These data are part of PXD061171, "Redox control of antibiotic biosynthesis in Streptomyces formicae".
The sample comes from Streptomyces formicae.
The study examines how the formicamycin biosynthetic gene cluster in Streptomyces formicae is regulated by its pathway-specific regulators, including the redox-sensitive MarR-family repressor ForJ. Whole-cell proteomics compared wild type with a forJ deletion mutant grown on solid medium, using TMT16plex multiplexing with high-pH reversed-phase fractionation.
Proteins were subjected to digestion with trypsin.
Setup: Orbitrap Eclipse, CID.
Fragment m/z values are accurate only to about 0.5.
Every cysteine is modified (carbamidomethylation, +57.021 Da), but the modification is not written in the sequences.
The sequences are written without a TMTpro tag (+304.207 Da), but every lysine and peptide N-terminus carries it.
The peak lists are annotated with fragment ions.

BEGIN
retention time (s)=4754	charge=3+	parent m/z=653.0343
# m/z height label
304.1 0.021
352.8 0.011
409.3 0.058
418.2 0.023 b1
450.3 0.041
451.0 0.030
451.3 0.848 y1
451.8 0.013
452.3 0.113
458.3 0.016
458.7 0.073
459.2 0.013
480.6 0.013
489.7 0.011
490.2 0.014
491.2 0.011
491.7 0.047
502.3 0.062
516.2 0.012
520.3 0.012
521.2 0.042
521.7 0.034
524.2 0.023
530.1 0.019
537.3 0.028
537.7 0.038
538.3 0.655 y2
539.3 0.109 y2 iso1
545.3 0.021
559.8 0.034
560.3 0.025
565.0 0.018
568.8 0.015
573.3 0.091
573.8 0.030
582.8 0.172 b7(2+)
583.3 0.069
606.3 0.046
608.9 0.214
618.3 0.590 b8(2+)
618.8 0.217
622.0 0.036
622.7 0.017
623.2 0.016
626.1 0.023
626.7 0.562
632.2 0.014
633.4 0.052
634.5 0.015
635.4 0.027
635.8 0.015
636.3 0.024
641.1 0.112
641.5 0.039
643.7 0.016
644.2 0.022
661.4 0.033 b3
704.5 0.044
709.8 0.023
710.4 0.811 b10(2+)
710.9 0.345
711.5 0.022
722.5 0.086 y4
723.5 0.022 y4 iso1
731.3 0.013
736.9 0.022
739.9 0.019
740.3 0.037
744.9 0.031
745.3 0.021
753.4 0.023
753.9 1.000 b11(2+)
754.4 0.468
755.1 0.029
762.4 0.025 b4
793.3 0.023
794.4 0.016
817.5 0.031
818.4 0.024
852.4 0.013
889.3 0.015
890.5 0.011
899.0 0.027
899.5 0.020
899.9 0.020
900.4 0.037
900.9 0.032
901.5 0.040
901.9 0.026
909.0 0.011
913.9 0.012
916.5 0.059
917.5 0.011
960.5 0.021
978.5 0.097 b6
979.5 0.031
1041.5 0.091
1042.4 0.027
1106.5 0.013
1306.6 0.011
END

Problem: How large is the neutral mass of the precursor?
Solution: 1956.081 Da, where the mass equals 3 times (m/z − 1.00728).

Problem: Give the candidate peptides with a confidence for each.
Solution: LDQTSEWAALSK
Assignment confidence: almost certain

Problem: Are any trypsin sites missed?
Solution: Zero.